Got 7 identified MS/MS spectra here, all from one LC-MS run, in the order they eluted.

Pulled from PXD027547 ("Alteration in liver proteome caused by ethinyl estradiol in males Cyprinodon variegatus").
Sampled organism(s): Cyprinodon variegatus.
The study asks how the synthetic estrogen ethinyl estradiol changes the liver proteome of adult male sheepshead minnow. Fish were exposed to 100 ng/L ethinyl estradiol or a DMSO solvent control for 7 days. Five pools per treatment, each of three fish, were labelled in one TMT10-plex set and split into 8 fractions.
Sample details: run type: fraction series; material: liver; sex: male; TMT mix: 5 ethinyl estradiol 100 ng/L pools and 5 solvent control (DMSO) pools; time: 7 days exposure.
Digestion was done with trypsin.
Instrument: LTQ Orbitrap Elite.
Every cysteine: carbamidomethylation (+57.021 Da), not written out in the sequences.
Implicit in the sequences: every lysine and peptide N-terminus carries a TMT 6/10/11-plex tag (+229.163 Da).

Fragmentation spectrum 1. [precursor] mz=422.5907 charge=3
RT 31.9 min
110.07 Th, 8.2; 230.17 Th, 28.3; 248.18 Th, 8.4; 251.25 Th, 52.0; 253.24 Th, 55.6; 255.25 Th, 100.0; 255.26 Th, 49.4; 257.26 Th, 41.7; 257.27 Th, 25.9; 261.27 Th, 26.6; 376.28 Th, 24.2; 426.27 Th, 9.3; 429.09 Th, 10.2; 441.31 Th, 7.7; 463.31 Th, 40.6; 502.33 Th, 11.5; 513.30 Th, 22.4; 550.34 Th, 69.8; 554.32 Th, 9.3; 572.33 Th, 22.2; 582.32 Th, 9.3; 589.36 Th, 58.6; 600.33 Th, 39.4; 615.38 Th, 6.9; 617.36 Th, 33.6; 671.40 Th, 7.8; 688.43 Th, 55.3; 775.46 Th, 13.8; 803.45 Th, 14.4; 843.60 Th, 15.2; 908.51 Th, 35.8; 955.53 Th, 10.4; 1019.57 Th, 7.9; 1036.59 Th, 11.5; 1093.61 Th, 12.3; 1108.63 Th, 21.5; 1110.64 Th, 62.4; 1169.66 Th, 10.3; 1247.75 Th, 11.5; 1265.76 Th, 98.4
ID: RGSSVSSK, probability 99%
Mods: only the fixed ones
Calculated mass: 1264.7505 Da
Precursor neutral mass: 1264.750 Da
Assigned peaks:
110.07 Th, 8.2 <?>; 230.17 Th, 28.3 <whole tag>; 248.18 Th, 8.4 <?>; 251.25 Th, 52.0 <?>; 253.24 Th, 55.6 <?>; 255.25 Th, 100.0 <?>; 255.26 Th, 49.4 <?>; 257.26 Th, 41.7 <?>; 257.27 Th, 25.9 <?>; 261.27 Th, 26.6 <?>; 376.28 Th, 24.2 <y1>; 426.27 Th, 9.3 <b2-NH3>; 429.09 Th, 10.2 <?>; 441.31 Th, 7.7 <?>; 463.31 Th, 40.6 <y2>; 502.33 Th, 11.5 <a3>; 513.30 Th, 22.4 <b3-NH3>; 550.34 Th, 69.8 <y3>; 554.32 Th, 9.3 <?>; 572.33 Th, 22.2 <?>; 582.32 Th, 9.3 <?>; 589.36 Th, 58.6 <a4>; 600.33 Th, 39.4 <b4-NH3>; 615.38 Th, 6.9 <?>; 617.36 Th, 33.6 <b4>; 671.40 Th, 7.8 <?>; 688.43 Th, 55.3 <?>; 775.46 Th, 13.8 <a6>; 803.45 Th, 14.4 <b6>; 843.60 Th, 15.2 <?>; 908.51 Th, 35.8 <?>; 955.53 Th, 10.4 <?>; 1019.57 Th, 7.9 <?>; 1036.59 Th, 11.5 <?>; 1093.61 Th, 12.3 <?>; 1108.63 Th, 21.5 <?>; 1110.64 Th, 62.4 <?>; 1169.66 Th, 10.3 <?>; 1247.75 Th, 11.5 <?>; 1265.76 Th, 98.4 <p>

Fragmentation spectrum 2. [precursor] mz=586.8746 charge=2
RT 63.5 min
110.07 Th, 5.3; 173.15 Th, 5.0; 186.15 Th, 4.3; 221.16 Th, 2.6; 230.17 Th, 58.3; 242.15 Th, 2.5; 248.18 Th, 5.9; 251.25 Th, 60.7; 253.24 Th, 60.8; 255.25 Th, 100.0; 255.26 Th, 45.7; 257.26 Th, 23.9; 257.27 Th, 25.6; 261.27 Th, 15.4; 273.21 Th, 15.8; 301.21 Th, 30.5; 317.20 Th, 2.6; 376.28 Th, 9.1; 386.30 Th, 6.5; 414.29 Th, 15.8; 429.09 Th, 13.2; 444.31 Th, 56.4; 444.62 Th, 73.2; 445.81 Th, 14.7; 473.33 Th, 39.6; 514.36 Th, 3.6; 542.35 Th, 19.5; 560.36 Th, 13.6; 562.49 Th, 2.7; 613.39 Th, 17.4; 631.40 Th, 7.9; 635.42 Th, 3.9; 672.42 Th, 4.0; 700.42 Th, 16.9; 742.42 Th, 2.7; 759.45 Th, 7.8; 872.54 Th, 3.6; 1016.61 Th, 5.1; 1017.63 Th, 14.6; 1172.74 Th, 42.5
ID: AIQASPK, probability 99%
Mods: only the fixed ones
Calculated mass: 1171.7331 Da
Precursor neutral mass: 1171.735 Da
Assigned peaks:
110.07 Th, 5.3 <?>; 173.15 Th, 5.0 <?>; 186.15 Th, 4.3 <?>; 221.16 Th, 2.6 <?>; 230.17 Th, 58.3 <whole tag>; 242.15 Th, 2.5 <?>; 248.18 Th, 5.9 <?>; 251.25 Th, 60.7 <?>; 253.24 Th, 60.8 <?>; 255.25 Th, 100.0 <?>; 255.26 Th, 45.7 <?>; 257.26 Th, 23.9 <?>; 257.27 Th, 25.6 <?>; 261.27 Th, 15.4 <?>; 273.21 Th, 15.8 <a1>; 301.21 Th, 30.5 <b1>; 317.20 Th, 2.6 <?>; 376.28 Th, 9.1 <y1>; 386.30 Th, 6.5 <a2>; 414.29 Th, 15.8 <b2>; 429.09 Th, 13.2 <?>; 444.31 Th, 56.4 <?>; 444.62 Th, 73.2 <?>; 445.81 Th, 14.7 <?>; 473.33 Th, 39.6 <y2>; 514.36 Th, 3.6 <a3>; 542.35 Th, 19.5 <b3>; 560.36 Th, 13.6 <y3>; 562.49 Th, 2.7 <?>; 613.39 Th, 17.4 <b4>; 631.40 Th, 7.9 <y4>; 635.42 Th, 3.9 <?>; 672.42 Th, 4.0 <a5>; 700.42 Th, 16.9 <b5>; 742.42 Th, 2.7 <?>; 759.45 Th, 7.8 <y5>; 872.54 Th, 3.6 <y6>; 1016.61 Th, 5.1 <?>; 1017.63 Th, 14.6 <?>; 1172.74 Th, 42.5 <p>

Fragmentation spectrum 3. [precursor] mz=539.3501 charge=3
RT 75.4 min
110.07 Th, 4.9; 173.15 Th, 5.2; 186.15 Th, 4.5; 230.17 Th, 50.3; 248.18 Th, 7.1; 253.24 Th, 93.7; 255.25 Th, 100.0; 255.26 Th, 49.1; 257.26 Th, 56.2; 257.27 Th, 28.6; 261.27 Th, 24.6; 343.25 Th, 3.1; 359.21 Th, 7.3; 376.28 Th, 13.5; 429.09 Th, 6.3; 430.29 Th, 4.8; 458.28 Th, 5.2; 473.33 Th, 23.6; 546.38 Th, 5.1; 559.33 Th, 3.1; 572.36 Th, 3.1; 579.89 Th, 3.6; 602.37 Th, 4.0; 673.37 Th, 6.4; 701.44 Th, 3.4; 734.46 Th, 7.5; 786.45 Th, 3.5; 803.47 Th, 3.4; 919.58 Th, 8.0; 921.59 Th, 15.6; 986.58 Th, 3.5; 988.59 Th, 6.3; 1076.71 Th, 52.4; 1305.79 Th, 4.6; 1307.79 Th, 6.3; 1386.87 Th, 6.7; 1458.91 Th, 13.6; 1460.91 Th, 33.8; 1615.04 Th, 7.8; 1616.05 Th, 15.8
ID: EVTNLKPK, probability 90%
Mods: only the fixed ones
Calculated mass: 1615.0277 Da
Precursor neutral mass: 1615.028 Da
Assigned peaks:
110.07 Th, 4.9 <?>; 173.15 Th, 5.2 <?>; 186.15 Th, 4.5 <?>; 230.17 Th, 50.3 <whole tag>; 248.18 Th, 7.1 <?>; 253.24 Th, 93.7 <?>; 255.25 Th, 100.0 <?>; 255.26 Th, 49.1 <?>; 257.26 Th, 56.2 <?>; 257.27 Th, 28.6 <?>; 261.27 Th, 24.6 <?>; 343.25 Th, 3.1 <?>; 359.21 Th, 7.3 <b1>; 376.28 Th, 13.5 <y1>; 429.09 Th, 6.3 <?>; 430.29 Th, 4.8 <a2>; 458.28 Th, 5.2 <b2>; 473.33 Th, 23.6 <y2>; 546.38 Th, 5.1 <?>; 559.33 Th, 3.1 <b3>; 572.36 Th, 3.1 <b6++>; 579.89 Th, 3.6 <y6++>; 602.37 Th, 4.0 <?>; 673.37 Th, 6.4 <b4>; 701.44 Th, 3.4 <?>; 734.46 Th, 7.5 <?>; 786.45 Th, 3.5 <b5>; 803.47 Th, 3.4 <?>; 919.58 Th, 8.0 <?>; 921.59 Th, 15.6 <?>; 986.58 Th, 3.5 <?>; 988.59 Th, 6.3 <?>; 1076.71 Th, 52.4 <?>; 1305.79 Th, 4.6 <?>; 1307.79 Th, 6.3 <?>; 1386.87 Th, 6.7 <?>; 1458.91 Th, 13.6 <?>; 1460.91 Th, 33.8 <?>; 1615.04 Th, 7.8 <?>; 1616.05 Th, 15.8 <?>

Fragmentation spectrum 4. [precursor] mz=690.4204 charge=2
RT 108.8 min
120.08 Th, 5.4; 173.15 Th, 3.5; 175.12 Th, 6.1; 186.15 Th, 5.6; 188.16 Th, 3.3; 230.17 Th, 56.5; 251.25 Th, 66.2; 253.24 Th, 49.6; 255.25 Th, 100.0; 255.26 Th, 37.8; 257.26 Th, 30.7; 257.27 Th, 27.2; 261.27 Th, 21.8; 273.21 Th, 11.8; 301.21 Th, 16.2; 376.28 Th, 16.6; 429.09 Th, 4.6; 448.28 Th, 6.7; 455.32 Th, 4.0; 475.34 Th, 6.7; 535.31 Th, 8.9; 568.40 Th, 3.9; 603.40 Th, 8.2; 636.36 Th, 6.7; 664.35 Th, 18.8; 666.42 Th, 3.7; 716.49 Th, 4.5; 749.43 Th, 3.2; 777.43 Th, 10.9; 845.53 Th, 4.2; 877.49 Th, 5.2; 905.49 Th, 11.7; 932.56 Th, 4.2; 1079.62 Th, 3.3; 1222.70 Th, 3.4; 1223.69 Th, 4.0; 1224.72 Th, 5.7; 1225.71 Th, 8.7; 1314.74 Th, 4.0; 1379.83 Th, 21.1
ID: AFSELQVK, probability 99%
Mods: only the fixed ones
Calculated mass: 1378.8226 Da
Precursor neutral mass: 1378.826 Da
Assigned peaks:
120.08 Th, 5.4 <imm(F)>; 173.15 Th, 3.5 <?>; 175.12 Th, 6.1 <?>; 186.15 Th, 5.6 <?>; 188.16 Th, 3.3 <?>; 230.17 Th, 56.5 <whole tag>; 251.25 Th, 66.2 <?>; 253.24 Th, 49.6 <?>; 255.25 Th, 100.0 <?>; 255.26 Th, 37.8 <?>; 257.26 Th, 30.7 <?>; 257.27 Th, 27.2 <?>; 261.27 Th, 21.8 <?>; 273.21 Th, 11.8 <a1>; 301.21 Th, 16.2 <b1>; 376.28 Th, 16.6 <y1>; 429.09 Th, 4.6 <?>; 448.28 Th, 6.7 <b2>; 455.32 Th, 4.0 <?>; 475.34 Th, 6.7 <y2>; 535.31 Th, 8.9 <b3>; 568.40 Th, 3.9 <?>; 603.40 Th, 8.2 <y3>; 636.36 Th, 6.7 <a4>; 664.35 Th, 18.8 <b4>; 666.42 Th, 3.7 <?>; 716.49 Th, 4.5 <y4>; 749.43 Th, 3.2 <a5>; 777.43 Th, 10.9 <b5>; 845.53 Th, 4.2 <y5>; 877.49 Th, 5.2 <?>; 905.49 Th, 11.7 <b6>; 932.56 Th, 4.2 <y6>; 1079.62 Th, 3.3 <y7>; 1222.70 Th, 3.4 <?>; 1223.69 Th, 4.0 <?>; 1224.72 Th, 5.7 <?>; 1225.71 Th, 8.7 <?>; 1314.74 Th, 4.0 <?>; 1379.83 Th, 21.1 <p>

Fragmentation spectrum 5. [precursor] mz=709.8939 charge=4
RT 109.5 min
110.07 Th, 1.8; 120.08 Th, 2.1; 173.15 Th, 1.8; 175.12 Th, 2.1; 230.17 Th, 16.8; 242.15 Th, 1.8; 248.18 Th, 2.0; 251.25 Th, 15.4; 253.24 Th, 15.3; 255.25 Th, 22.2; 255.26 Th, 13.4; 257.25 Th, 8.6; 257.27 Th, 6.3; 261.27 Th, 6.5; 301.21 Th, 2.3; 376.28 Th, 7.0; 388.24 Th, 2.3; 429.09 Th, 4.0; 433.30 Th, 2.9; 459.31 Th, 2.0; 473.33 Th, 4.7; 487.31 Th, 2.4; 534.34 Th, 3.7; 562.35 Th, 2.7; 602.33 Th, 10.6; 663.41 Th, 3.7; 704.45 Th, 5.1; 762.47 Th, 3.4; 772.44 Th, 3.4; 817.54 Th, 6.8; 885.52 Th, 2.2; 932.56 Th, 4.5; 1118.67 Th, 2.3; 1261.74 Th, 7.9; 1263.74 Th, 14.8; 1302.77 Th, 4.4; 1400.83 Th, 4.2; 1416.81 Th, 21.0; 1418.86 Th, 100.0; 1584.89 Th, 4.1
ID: SVLASKEENPANTGFCVTPK, probability 90%
Mods: only the fixed ones
Calculated mass: 2835.5409 Da
Precursor neutral mass: 2835.546 Da
Assigned peaks:
110.07 Th, 1.8 <?>; 120.08 Th, 2.1 <imm(F)>; 173.15 Th, 1.8 <?>; 175.12 Th, 2.1 <?>; 230.17 Th, 16.8 <whole tag>; 242.15 Th, 1.8 <?>; 248.18 Th, 2.0 <?>; 251.25 Th, 15.4 <?>; 253.24 Th, 15.3 <?>; 255.25 Th, 22.2 <?>; 255.26 Th, 13.4 <?>; 257.25 Th, 8.6 <?>; 257.27 Th, 6.3 <?>; 261.27 Th, 6.5 <?>; 301.21 Th, 2.3 <?>; 376.28 Th, 7.0 <y1>; 388.24 Th, 2.3 <?>; 429.09 Th, 4.0 <?>; 433.30 Th, 2.9 <?>; 459.31 Th, 2.0 <?>; 473.33 Th, 4.7 <y2>; 487.31 Th, 2.4 <?>; 534.34 Th, 3.7 <?>; 562.35 Th, 2.7 <?>; 602.33 Th, 10.6 <?>; 663.41 Th, 3.7 <?>; 704.45 Th, 5.1 <?>; 762.47 Th, 3.4 <?>; 772.44 Th, 3.4 <?>; 817.54 Th, 6.8 <?>; 885.52 Th, 2.2 <?>; 932.56 Th, 4.5 <?>; 1118.67 Th, 2.3 <?>; 1261.74 Th, 7.9 <?>; 1263.74 Th, 14.8 <?>; 1302.77 Th, 4.4 <b8>; 1400.83 Th, 4.2 <?>; 1416.81 Th, 21.0 <b9>; 1418.86 Th, 100.0 <?>; 1584.89 Th, 4.1 <b11>

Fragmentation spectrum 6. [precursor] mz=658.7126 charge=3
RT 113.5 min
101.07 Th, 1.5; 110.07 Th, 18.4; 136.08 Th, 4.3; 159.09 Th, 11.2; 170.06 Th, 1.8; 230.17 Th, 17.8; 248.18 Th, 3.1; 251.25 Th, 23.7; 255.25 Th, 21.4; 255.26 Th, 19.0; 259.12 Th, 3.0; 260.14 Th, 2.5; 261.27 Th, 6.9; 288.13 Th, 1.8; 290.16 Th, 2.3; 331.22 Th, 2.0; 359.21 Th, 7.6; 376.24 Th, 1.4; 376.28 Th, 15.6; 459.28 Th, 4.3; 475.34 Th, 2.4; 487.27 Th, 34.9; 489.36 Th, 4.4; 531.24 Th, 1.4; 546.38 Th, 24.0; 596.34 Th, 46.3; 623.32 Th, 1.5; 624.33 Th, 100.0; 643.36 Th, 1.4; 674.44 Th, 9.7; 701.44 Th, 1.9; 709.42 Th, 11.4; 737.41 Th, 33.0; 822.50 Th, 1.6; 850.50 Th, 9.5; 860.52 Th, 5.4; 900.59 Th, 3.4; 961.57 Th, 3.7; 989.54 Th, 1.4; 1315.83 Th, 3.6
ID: EQHIIYTWQGLK, probability 99%
Mods: only the fixed ones
Calculated mass: 1973.1140 Da
Precursor neutral mass: 1973.116 Da
Assigned peaks:
101.07 Th, 1.5 <imm(Q)>; 110.07 Th, 18.4 <imm(H)>; 136.08 Th, 4.3 <imm(Y)>; 159.09 Th, 11.2 <imm(W)>; 170.06 Th, 1.8 <?>; 230.17 Th, 17.8 <whole tag>; 248.18 Th, 3.1 <?>; 251.25 Th, 23.7 <?>; 255.25 Th, 21.4 <?>; 255.26 Th, 19.0 <?>; 259.12 Th, 3.0 <?>; 260.14 Th, 2.5 <internal TW-CO>; 261.27 Th, 6.9 <?>; 288.13 Th, 1.8 <internal TW>; 290.16 Th, 2.3 <?>; 331.22 Th, 2.0 <a1>; 359.21 Th, 7.6 <b1>; 376.24 Th, 1.4 <?>; 376.28 Th, 15.6 <y1>; 459.28 Th, 4.3 <a2>; 475.34 Th, 2.4 <?>; 487.27 Th, 34.9 <b2>; 489.36 Th, 4.4 <y2>; 531.24 Th, 1.4 <?>; 546.38 Th, 24.0 <y3>; 596.34 Th, 46.3 <a3>; 623.32 Th, 1.5 <?>; 624.33 Th, 100.0 <b3>; 643.36 Th, 1.4 <?>; 674.44 Th, 9.7 <y4>; 701.44 Th, 1.9 <?>; 709.42 Th, 11.4 <a4>; 737.41 Th, 33.0 <b4>; 822.50 Th, 1.6 <a5>; 850.50 Th, 9.5 <b5>; 860.52 Th, 5.4 <y5>; 900.59 Th, 3.4 <?>; 961.57 Th, 3.7 <y6>; 989.54 Th, 1.4 <?>; 1315.83 Th, 3.6 <?>

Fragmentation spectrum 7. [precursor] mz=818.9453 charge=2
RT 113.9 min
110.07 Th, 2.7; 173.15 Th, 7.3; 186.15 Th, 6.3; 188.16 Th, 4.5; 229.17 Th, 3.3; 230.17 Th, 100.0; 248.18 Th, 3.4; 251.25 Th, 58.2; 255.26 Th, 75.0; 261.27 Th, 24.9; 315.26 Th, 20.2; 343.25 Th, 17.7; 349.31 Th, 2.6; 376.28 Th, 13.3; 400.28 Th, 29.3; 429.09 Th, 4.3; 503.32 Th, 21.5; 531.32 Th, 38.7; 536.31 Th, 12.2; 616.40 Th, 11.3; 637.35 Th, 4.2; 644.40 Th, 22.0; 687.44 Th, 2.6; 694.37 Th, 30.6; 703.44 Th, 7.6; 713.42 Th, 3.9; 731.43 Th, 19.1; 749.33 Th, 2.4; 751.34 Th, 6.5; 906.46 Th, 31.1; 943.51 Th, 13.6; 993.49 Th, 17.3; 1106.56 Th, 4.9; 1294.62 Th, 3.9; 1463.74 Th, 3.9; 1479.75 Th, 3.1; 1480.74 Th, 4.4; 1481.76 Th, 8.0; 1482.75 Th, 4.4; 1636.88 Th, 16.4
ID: LGMLSPDGTCK, probability 99%
Mods: only the fixed ones
Calculated mass: 1635.8730 Da
Precursor neutral mass: 1635.876 Da
Assigned peaks:
110.07 Th, 2.7 <?>; 173.15 Th, 7.3 <?>; 186.15 Th, 6.3 <?>; 188.16 Th, 4.5 <?>; 229.17 Th, 3.3 <?>; 230.17 Th, 100.0 <whole tag>; 248.18 Th, 3.4 <?>; 251.25 Th, 58.2 <?>; 255.26 Th, 75.0 <?>; 261.27 Th, 24.9 <?>; 315.26 Th, 20.2 <a1>; 343.25 Th, 17.7 <b1>; 349.31 Th, 2.6 <?>; 376.28 Th, 13.3 <y1>; 400.28 Th, 29.3 <b2>; 429.09 Th, 4.3 <?>; 503.32 Th, 21.5 <a3>; 531.32 Th, 38.7 <b3>; 536.31 Th, 12.2 <y2>; 616.40 Th, 11.3 <a4>; 637.35 Th, 4.2 <y3>; 644.40 Th, 22.0 <b4>; 687.44 Th, 2.6 <?>; 694.37 Th, 30.6 <y4>; 703.44 Th, 7.6 <a5>; 713.42 Th, 3.9 <b5-H2O>; 731.43 Th, 19.1 <b5>; 749.33 Th, 2.4 <?>; 751.34 Th, 6.5 <?>; 906.46 Th, 31.1 <y6>; 943.51 Th, 13.6 <b7>; 993.49 Th, 17.3 <y7>; 1106.56 Th, 4.9 <y8>; 1294.62 Th, 3.9 <?>; 1463.74 Th, 3.9 <?>; 1479.75 Th, 3.1 <?>; 1480.74 Th, 4.4 <?>; 1481.76 Th, 8.0 <?>; 1482.75 Th, 4.4 <?>; 1636.88 Th, 16.4 <p>